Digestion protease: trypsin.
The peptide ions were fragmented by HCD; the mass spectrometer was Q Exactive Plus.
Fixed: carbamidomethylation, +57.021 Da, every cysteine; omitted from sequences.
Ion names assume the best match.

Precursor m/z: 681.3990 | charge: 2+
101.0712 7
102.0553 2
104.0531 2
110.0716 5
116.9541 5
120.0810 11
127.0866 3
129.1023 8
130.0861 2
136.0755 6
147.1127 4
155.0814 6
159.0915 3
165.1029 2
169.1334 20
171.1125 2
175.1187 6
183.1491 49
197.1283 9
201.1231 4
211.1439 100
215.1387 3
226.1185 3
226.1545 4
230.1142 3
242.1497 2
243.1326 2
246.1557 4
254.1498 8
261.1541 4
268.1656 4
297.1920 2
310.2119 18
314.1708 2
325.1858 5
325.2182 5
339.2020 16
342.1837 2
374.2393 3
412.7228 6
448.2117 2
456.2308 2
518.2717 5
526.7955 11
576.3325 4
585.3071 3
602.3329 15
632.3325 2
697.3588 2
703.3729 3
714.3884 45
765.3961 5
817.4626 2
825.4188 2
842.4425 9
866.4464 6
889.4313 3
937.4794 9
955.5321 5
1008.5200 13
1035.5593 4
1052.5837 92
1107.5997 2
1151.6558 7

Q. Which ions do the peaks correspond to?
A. 175.12 y1; 518.27 y4; 714.39 y6; 842.44 y7; 955.53 y8; 1052.58 y9; 526.80 y9++; 1151.66 y10; 576.33 y10++; 211.14 b2; 310.21 b3; 697.36 y6-NH3; 825.42 y7-NH3; 412.72 y7-H2O++; 1035.56 y9-NH3; 183.15 a2; 169.13 int VP-CO; 197.13 int VP; 201.12 int VT; 226.12 int QP; 230.11 int TQ; 242.15 int LQ; 325.19 int QPV; 339.20 int PLQ; 101.07 Imm-Q

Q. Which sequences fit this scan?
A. PLVPLQPVTQNR
Conf.: high, 99%
Competing matches: none close

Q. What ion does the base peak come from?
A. Ion: b2. m/z: 211.1439. Corresponds to the first 2 residues (PL), charge 1+.

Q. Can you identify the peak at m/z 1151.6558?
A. Ion: y10. m/z: 1151.6558. Corresponds to the last 10 residues (VPLQPVTQNR), charge 1+.